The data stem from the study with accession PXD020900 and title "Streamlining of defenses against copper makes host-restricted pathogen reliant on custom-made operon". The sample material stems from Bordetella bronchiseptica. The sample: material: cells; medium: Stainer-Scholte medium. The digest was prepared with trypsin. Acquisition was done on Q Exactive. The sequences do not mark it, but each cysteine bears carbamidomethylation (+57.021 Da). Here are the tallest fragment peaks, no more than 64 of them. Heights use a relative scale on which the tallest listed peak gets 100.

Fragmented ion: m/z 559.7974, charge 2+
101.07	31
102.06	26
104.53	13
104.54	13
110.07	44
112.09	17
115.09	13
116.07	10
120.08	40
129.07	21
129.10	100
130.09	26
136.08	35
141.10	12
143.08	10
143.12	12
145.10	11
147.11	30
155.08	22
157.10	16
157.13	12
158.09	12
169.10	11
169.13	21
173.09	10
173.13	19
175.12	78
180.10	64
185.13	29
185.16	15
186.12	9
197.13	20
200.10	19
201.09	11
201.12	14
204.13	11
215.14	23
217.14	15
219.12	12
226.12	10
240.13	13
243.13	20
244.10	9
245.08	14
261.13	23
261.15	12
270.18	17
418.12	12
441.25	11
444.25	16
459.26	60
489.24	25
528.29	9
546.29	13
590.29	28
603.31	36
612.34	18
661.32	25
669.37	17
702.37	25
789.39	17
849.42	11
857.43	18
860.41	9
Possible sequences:
  GVLM[+15.9949]VGSPGTGK (0.99)
Modifications: oxidation on M4
Elemental formula: C47H83N13O16S
Theoretical neutral mass: 1117.5801 Da
Intensity explained: 27%
Bonds covered: 8 of 11
From protein: ATP-dependent zinc metalloprotease FtsH (hflB, A0ABR4R7W6)
Taxon: Bordetella bronchiseptica
Observed mass: 1117.580 Da
Order not fixed by the main ion series: G1-V2, P8-T10
Ion assignments: a2 at 129.10; y1-NH3 at 130.09; y1 at 147.11; b2 at 157.10; y2-H2O at 186.12; y2 at 204.13; b3 at 270.18; y5-H2O at 441.25; y5 at 459.26; y6 at 546.29; y7 at 603.31; y8 at 702.37; y9 at 849.42